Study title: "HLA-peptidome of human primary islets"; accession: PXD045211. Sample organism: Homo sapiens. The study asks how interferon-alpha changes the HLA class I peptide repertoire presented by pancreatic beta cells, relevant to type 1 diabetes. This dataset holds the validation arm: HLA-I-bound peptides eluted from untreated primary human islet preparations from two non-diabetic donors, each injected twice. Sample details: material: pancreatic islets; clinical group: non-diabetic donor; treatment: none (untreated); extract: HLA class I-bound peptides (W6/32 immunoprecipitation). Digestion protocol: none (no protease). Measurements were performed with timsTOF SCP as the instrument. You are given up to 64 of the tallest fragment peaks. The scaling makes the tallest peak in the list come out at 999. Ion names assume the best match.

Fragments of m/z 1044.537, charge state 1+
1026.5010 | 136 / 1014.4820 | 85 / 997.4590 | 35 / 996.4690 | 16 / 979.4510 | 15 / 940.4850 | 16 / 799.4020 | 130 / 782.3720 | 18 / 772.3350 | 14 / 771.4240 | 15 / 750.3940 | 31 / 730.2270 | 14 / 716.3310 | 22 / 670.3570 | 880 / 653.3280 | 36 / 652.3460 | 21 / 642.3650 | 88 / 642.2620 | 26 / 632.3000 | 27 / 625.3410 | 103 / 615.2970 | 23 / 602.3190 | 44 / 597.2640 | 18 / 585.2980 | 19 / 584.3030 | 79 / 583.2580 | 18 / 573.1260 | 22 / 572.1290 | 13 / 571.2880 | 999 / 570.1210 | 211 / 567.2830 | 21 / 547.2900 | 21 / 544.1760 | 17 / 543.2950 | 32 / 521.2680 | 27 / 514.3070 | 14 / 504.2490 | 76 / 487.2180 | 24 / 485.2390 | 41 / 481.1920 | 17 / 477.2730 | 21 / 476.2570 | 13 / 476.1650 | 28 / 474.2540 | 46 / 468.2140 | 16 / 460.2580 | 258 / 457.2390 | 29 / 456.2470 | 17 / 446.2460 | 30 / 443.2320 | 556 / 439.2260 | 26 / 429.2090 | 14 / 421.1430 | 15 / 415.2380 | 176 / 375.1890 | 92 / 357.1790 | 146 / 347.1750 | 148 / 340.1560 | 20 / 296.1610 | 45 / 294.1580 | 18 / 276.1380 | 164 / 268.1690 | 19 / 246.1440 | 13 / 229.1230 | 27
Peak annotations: {"246.1440": "y2 +QV", "375.1890": "y3 +E", "474.2540": "y4 +V", "602.3190": "y5 +Q", "296.1610": "b3 +[Gln->pyro-Glu]-QLA", "443.2320": "b4 +F", "571.2880": "b5 +Q", "670.3570": "b6 +V", "799.4020": "b7 +E", "357.1790": "y3-H2O", "456.2470": "y4-H2O", "584.3030": "y5-H2O", "585.2980": "y5-NH3", "652.3460": "b6-H2O", "653.3280": "b6-NH3", "782.3720": "b7-NH3", "268.1690": "a3", "415.2380": "a4", "543.2950": "a5", "642.3650": "a6", "229.1230": "internal VE", "276.1380": "internal FQ", "347.1750": "internal AFQ", "446.2460": "internal AFQV", "460.2580": "internal LAFQ", "485.2390": "internal QVEQ", "504.2490": "internal FQVE"}
Suggested sequence: [Gln->pyro-Glu]-QLAFQVEQV
Certainty: secure, 99%
Also possible: n/a
Calculated monoisotopic mass: 1043.5288 Da
Bond coverage: 5 of 8
From protein: Huntingtin-interacting protein 1-related protein (HIP1R, O75146)
Species: Homo sapiens
Observed mass: 1043.530 Da